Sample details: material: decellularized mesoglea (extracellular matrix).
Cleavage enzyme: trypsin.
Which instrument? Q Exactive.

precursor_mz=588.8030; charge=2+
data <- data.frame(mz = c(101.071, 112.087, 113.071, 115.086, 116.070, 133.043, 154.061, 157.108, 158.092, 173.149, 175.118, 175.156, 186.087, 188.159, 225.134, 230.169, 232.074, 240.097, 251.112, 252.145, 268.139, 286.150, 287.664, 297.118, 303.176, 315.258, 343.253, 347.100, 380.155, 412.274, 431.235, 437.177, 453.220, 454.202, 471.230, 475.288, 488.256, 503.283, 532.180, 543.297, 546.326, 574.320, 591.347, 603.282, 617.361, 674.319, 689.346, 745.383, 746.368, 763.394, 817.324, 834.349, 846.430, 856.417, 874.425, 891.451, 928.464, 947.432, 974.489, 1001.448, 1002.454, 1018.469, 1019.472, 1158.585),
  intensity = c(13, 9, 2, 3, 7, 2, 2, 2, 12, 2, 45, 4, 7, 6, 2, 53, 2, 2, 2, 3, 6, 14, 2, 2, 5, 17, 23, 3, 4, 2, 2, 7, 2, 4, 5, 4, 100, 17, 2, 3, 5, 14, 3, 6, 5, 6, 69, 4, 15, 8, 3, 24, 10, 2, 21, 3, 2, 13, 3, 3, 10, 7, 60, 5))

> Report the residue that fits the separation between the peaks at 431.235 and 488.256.
They sit 57.021 apart, and that matches glycine (G) (residue mass 57.021).

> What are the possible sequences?
(+229.16)-LC(+57.02)ADGQQR
Certainty: high, 99%

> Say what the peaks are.
101.071 Q immonium
112.087 R-NH3 immonium
133.043 C(cam) immonium
157.108 y1-H2O
158.092 y1-NH3
175.118 y1
186.087 int GQ
230.169 whole tag
232.074 int C(+57.02)A
286.150 y2-NH3
303.176 y2
315.258 a1
343.253 b1
347.100 int C(+57.02)AD
431.235 y3
471.230 y4-NH3
475.288 a2
488.256 y4
503.283 b2
546.326 a3
574.320 b3
603.282 y5
674.319 y6
689.346 b4
746.368 b5
817.324 y7-NH3
834.349 y7
846.430 a6
856.417 b6-H2O
874.425 b6

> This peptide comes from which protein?
Uncharacterized protein (NEMVEDRAFT_v1g27059, A7S0H6), residues 74 to 81 (other genes whose proteins hold it: 1).

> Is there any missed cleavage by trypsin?
None present.

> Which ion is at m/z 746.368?
Ion b5 is the peak at m/z 746.368: the first 5 residues (LCADG), charge 1+.

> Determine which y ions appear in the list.
y1, y2, y3, y4, y5, y6 and y7.